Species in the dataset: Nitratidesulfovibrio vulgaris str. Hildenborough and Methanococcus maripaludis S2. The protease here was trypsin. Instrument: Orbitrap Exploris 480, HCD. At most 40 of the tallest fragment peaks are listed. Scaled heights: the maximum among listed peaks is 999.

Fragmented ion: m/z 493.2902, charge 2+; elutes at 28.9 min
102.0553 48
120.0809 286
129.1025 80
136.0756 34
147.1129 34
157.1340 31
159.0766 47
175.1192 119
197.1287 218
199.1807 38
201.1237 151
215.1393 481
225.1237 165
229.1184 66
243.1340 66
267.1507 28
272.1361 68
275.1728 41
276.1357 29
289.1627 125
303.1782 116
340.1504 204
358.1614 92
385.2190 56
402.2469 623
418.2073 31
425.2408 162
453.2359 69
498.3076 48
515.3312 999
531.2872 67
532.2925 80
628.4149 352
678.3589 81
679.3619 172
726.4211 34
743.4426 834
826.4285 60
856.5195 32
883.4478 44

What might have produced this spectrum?
ELDIILNR (0.99)

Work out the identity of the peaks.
{"175.1192": "y1", "289.1627": "y2", "402.2469": "y3", "515.3312": "y4", "628.4149": "y5", "743.4426": "y6", "856.5195": "y7", "243.1340": "b2", "358.1614": "b3", "272.1361": "y2-NH3", "385.2190": "y3-NH3", "498.3076": "y4-NH3", "726.4211": "y6-NH3", "225.1237": "b2-H2O", "340.1504": "b3-H2O", "453.2359": "b4-H2O", "102.0553": "a1", "215.1393": "a2", "201.1237": "LD-CO internal", "229.1184": "LD internal"}